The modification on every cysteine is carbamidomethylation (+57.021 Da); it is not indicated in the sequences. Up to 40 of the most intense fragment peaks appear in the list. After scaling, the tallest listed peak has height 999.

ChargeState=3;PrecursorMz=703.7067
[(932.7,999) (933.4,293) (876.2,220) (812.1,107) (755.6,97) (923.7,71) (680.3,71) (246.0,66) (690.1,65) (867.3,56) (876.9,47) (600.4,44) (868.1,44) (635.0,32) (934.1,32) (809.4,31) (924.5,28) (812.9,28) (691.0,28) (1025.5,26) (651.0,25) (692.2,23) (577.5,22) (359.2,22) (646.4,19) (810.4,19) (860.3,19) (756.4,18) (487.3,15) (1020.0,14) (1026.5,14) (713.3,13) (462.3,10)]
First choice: [+43.0058]-AMLQLLQDKDTYSWLLK
Match probability: 85%
Mods: carbamylation on the N-terminus; Chemical formula: C96H153N23O28S; Precursor error: +0.3 ppm; Cleavages seen: 10 of 16; Protein's organism: Homo sapiens; Precursor neutral mass: 2108.098 Da; Residues whose order the peaks leave open: A1-M2, D10-T11, S13-K17
Fragment assignments:
- b2, 246.0
- b3, 359.2
- b4, 487.3
- y9++, 577.5
- y10++, 635.0
- y5, 646.4
- b11++, 651.0
- b6, 713.3
- y12++, 755.6
- y6, 809.4
- y6 13C, 810.4
- y13++, 812.1
- y14++, 876.2
- y15++, 932.7
- y8, 1025.5
- y8 13C, 1026.5

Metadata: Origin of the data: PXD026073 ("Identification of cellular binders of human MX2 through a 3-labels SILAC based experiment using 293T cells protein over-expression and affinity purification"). Organism: Homo sapiens. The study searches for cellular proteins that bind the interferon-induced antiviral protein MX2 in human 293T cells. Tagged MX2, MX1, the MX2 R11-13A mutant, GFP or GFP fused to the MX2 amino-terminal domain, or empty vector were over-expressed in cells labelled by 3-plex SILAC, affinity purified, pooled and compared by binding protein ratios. Sample conditions: strain: 293T; material: cell lysate; extract: streptavidin affinity purification. Peptides were produced with trypsin as the protease. The measurements were made on LTQ Orbitrap Velos. Expect fragment mass errors of up to 0.5 m/z.